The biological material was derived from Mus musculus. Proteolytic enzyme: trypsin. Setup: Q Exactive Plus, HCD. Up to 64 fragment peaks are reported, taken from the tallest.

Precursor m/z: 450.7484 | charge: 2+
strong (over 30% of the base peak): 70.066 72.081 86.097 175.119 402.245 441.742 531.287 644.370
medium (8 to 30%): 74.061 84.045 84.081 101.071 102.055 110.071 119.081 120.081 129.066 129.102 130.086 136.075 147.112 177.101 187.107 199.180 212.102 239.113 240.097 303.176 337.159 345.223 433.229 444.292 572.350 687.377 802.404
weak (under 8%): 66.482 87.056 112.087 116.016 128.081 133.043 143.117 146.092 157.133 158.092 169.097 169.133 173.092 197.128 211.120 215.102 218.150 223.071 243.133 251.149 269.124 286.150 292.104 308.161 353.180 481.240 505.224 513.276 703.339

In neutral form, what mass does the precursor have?
899.482 Da, obtained as 2 × (m/z − 1.00728).

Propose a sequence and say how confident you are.
QQLEVQR 99%

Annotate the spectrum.
imm(L/I) 86.097 | imm(V) 72.081 | prec-H2O^2+ 441.742 | y1 175.119 | y5 644.370 | y4 531.287 | y3 402.245 | imm(E-H2O) 84.045 | b2-NH3 240.097 | a1 101.071 | b2-H2O 239.113 | y2 303.176 | imm(E) 102.055 | LE internal 243.133 | y4-H2O 513.276 | y2-NH3 286.150 | b3-NH3 353.180 | y1-NH3 158.092 | imm(R-NH3) 112.087 | b4-H2O 481.240

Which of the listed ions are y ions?
y1, y2, y3, y4 and y5.

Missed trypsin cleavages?
It has none.

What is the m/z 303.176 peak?
m/z 303.176 is assigned as y2, that is, the last 2 residues (QR), charge 1+.